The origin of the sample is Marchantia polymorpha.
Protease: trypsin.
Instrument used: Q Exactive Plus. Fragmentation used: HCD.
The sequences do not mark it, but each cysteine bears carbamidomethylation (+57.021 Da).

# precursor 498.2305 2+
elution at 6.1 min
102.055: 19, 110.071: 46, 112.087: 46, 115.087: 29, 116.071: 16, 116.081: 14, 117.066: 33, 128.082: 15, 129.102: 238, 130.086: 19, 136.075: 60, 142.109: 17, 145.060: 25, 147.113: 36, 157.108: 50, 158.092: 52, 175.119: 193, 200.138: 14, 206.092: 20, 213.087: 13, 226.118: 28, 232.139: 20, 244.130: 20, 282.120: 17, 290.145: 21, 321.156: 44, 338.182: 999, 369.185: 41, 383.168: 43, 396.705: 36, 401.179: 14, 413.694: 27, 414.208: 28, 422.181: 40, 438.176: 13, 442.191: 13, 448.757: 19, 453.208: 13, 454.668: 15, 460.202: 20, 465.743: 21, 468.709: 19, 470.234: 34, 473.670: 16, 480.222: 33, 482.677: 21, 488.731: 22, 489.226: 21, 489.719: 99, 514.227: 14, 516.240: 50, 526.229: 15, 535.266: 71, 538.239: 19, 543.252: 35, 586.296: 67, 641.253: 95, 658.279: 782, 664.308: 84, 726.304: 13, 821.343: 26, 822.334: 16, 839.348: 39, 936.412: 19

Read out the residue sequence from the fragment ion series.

The neutral mass of the precursor (m/z 498.2305, 2+) is 994.446 Da.

y series, reading in from the C-terminus, initial value water plus a proton (19.018):
y1 175.119: +156.101 = R
y2 338.182: +163.063 = Y
y3 453.208: +115.026 = D
y(n) 839.348: +386.140 = residues not identified by this step
Mass difference, last y ion to MH+: 156.11 = R

b series read N-terminus first; origin at a proton (1.007):
b(n) 414.208: +413.201 = residues not identified by this step
b(n) 543.252: +129.044 = E
b(n) 658.279: +115.027 = D
b(n) 821.343: +163.064 = Y
Difference between MH+ less water and the last b ion: 156.10 = R

From b 414.208, y 839.348 and the neutral mass: 257.10 = maybe C(+57.02) + P, or E + Q; order not shown

So far the sequence reads R(257.10 Da)EDYR, with masses in place of the unread parts.

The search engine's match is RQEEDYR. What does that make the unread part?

- QE: calculated 257.101, observed 257.10
The whole peptide comes to 994.447 Da, against 994.446 measured.

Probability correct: 0.99
What each peak is:
338.182  y2
658.279  b5
175.119  y1
489.719  prec-NH3^2
641.253  b5-NH3
136.075  Y immonium
158.092  y1-NH3
157.108  y1-H2O
112.087  R-NH3 immonium
321.156  y2-NH3
839.348  y6
543.252  b4
414.208  b3
821.343  b6
489.226  prec-H2O^2
102.055  E immonium
526.229  b4-NH3
453.208  y3